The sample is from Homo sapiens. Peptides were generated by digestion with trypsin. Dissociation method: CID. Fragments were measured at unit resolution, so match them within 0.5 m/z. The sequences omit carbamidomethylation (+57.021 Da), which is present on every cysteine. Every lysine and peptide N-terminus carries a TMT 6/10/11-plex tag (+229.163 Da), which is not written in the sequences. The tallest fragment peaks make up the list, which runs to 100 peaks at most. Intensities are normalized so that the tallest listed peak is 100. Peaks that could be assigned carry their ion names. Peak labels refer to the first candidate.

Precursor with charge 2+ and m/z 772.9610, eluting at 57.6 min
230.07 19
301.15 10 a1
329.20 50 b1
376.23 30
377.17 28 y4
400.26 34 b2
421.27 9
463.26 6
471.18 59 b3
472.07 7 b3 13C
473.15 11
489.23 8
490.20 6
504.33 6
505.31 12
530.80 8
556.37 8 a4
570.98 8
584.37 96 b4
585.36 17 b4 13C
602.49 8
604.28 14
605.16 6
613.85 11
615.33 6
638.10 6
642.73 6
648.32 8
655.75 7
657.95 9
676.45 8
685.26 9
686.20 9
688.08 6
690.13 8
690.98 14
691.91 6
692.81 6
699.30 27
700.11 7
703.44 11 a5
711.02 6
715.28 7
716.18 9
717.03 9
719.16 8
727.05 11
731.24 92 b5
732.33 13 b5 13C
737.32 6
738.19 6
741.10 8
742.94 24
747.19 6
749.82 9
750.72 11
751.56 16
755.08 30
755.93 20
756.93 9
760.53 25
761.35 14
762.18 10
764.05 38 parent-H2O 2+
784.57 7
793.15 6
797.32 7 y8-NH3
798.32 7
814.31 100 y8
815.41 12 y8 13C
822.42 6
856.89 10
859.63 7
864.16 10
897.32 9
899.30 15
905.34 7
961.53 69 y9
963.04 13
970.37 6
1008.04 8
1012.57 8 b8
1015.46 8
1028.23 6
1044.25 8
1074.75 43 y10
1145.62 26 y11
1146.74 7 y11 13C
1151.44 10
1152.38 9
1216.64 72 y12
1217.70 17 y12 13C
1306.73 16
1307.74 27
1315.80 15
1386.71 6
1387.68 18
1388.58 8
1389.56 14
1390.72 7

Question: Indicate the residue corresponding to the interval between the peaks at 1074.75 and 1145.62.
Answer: Peak-to-peak difference 70.87; matches alanine (A), residue mass 71.04.

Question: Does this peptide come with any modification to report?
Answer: No modification to report.

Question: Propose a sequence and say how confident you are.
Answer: VAALFPALRPGGF 0.99

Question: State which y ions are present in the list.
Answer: y4, y8, y9, y10, y11 and y12.

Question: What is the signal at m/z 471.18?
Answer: The peak at m/z 471.18 belongs to b3, i.e. the first 3 residues (VAA), charge 1+.